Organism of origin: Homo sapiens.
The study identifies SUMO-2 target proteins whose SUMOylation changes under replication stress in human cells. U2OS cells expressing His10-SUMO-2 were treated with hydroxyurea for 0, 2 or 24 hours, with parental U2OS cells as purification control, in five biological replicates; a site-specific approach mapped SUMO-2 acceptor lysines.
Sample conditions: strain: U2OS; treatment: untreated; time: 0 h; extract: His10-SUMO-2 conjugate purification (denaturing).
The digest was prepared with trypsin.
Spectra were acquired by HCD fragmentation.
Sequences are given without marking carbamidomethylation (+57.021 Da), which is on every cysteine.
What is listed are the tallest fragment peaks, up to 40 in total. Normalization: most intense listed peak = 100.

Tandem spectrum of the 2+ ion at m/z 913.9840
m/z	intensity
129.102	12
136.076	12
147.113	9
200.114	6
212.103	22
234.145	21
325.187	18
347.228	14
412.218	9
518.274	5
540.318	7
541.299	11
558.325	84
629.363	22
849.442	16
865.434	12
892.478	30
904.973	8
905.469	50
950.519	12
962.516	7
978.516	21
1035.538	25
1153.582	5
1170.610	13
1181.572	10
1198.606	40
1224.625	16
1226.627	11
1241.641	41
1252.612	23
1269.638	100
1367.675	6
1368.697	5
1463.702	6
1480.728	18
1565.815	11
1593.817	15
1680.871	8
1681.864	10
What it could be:
1. [+43.0058]-RFLGSGGFIGYAPNLSK [high, 99%]
Formula: C84H127N23O23; Monoisotopic mass: 1825.9475 Da; Precursor error: +3.2 ppm; Intensity explained: 90%; Taxon: Homo sapiens; Observed mass: 1825.953 Da; Residues whose order the peaks leave open: F2-F8, P13-N14
Peaks accounted for: 147.113 (y1 +K); 234.145 (y2 +S); 347.228 (y3 +L); 558.325 (y5 +PN); 629.363 (y6 +A); 849.442 (y8 +GY); 200.114 (b1 +[+43.0058]-R); 865.434 (b8); 978.516 (b9 +I); 1035.538 (b10 +G); 518.274 (b10++); 1198.606 (b11 +Y); 1269.638 (b12 +A); 1480.728 (b14 +PN); 1593.817 (b15 +L); 1680.871 (b16 +S); 129.102 (y1-H2O); 540.318 (y5-H2O); 541.299 (y5-NH3); 1181.572 (b11-NH3); 1252.612 (b12-NH3); 1463.702 (b14-NH3); 950.519 (a9); 1170.610 (a11); 1241.641 (a12); 1565.815 (a15); 904.973 (parent-H2O++); 905.469 (parent-NH3++); 212.103 (internal-PN); 325.187 (internal-PNL); 412.218 (internal-PNLS); 136.076 (Y immonium); 1681.864 (b16 isotope)